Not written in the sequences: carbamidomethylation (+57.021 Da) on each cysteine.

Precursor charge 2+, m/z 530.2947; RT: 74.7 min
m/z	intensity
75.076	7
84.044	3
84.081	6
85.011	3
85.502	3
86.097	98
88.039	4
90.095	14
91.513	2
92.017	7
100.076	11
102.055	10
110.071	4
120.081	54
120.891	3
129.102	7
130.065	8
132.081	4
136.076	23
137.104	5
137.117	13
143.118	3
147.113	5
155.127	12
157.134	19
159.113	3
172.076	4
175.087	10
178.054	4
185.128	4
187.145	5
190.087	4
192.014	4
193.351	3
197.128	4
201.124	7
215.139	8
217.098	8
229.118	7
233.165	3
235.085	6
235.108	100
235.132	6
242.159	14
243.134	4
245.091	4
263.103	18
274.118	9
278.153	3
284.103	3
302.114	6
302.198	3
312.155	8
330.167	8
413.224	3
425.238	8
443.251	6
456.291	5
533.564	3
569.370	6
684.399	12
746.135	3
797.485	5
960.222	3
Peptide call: DFIDLTLSK[+8.0142] 0.90
Formula: C42[13C]6H78N8[15N]2O16
Calculated monoisotopic mass: 1058.5739 Da
Share of listed intensity explained: 61%
Backbone bonds with an ion: 6 of 8
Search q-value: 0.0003
Species: Homo sapiens
Precursor neutral mass: 1058.575 Da
Order not fixed by the main ion series: D1-F2, T6-L7
Assigned peaks:
86.097,Imm-L/I
88.039,a1+
120.081,Imm-F
137.117,y1-H2O+
155.127,y1+
187.145,internal LT-CO
197.128,internal LT-H2O
201.124,internal LS
215.139,internal LT
229.118,internal ID
235.108,a2+
242.159,y2+
245.091,b2-H2O+
263.103,b2+
312.155,internal DLT-H2O
330.167,internal DLT
443.251,internal IDLT
456.291,y4+
569.370,y5+
684.399,y6+
797.485,y7+

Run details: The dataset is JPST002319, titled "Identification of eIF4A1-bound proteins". The sample is from Homo sapiens. Sample details: strain: HEK293; material: cells; extract: streptavidin pulldown; silac mix: light naive cells vs heavy SBP-tagged eIF4A1-expressing cells. The digest was prepared with trypsin. Mass spectrometer: Q Exactive.